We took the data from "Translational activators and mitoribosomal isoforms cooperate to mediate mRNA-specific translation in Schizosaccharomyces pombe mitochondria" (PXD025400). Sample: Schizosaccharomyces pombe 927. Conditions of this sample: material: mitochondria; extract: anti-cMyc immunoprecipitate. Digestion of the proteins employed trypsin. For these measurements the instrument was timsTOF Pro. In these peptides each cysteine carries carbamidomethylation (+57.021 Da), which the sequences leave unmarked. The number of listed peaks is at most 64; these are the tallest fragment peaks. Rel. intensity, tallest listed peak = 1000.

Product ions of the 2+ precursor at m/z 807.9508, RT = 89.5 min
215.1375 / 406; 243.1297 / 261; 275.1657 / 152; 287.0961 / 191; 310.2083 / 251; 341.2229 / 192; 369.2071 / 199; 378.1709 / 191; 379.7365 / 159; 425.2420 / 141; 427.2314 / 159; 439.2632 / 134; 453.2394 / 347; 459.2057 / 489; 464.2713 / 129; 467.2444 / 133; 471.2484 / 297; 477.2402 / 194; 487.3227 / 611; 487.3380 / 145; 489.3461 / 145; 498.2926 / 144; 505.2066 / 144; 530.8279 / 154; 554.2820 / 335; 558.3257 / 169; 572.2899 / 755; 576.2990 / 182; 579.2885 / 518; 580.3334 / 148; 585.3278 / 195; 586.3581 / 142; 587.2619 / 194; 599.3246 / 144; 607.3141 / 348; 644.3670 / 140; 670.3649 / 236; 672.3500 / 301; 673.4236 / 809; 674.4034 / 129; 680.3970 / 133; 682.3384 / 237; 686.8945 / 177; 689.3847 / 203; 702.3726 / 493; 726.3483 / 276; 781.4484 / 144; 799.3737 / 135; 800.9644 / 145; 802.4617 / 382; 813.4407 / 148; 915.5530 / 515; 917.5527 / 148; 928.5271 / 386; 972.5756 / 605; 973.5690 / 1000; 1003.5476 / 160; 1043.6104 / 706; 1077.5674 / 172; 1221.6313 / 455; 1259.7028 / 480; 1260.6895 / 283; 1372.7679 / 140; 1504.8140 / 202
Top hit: ELLDTAGLESVLVQK
Assignment confidence: very strong, 99%
Not ruled out: none close
Molecular formula: C71H123N17O25
Calculated mass: 1613.8876 Da
Precursor mass error: -0.3 ppm
Matched intensity: 40%
Cleavages seen: 9 of 14
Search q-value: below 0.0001
Protein match: Heat shock protein 70 homolog lhs1 (SPAC1F5.06, Q10061)
Position in protein: 91-105
Residues the ladder does not order: E1-L2, S10-V11, L12-K15
Peak labels: y6 = 673.4236; b5 = 572.2899; y10 = 1043.6104; y4 = 487.3227; y9 = 972.5756; y8 = 915.5530; y12 = 1259.7028; a2 = 215.1375; y7 = 802.4617; b4-H2O = 453.2394; b5-H2O = 554.2820; b4 = 471.2484; b2 = 243.1297; b7-H2O = 682.3384; y13^2 = 686.8945; b8 = 813.4407; y13 = 1372.7679